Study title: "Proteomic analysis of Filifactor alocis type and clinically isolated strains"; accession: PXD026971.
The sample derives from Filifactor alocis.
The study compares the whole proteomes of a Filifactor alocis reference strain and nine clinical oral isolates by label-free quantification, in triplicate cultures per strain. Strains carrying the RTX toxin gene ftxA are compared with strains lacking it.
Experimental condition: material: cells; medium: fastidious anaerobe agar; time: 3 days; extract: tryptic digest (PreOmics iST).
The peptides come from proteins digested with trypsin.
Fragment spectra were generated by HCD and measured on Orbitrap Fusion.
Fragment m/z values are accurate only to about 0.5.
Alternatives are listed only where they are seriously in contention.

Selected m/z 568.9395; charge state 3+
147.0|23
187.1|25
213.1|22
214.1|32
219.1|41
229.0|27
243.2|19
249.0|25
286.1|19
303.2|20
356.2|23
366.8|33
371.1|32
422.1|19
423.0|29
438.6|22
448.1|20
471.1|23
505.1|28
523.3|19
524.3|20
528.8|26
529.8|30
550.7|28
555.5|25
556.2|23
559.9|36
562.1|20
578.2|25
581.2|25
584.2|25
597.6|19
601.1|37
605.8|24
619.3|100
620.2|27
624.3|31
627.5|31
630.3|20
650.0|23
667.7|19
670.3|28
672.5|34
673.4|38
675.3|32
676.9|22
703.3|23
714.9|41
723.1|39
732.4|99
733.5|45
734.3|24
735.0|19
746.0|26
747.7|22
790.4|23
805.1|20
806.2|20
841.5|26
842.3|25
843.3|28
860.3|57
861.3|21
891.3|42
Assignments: 147.0 = y1 | 187.1 = b2 | 366.8 = y7++ or b8++ | 448.1 = b4 | 562.1 = y5 | 619.3 = y6 | 620.2 = y6 13C | 675.3 = b7 | 703.3 = y15++ | 732.4 = y7 | 733.5 = y7 13C | 860.3 = b10 | 861.3 = b10 13C
Peptide call: DANM[Oxidation]AVGGAGILGGM[Oxidation]NPK - very high, 99%
Modifications: oxidation on M4 and oxidation on M15
Formula: C69H117N21O25S2
Precursor mass error: -0.2 ppm
Taxon: Filifactor alocis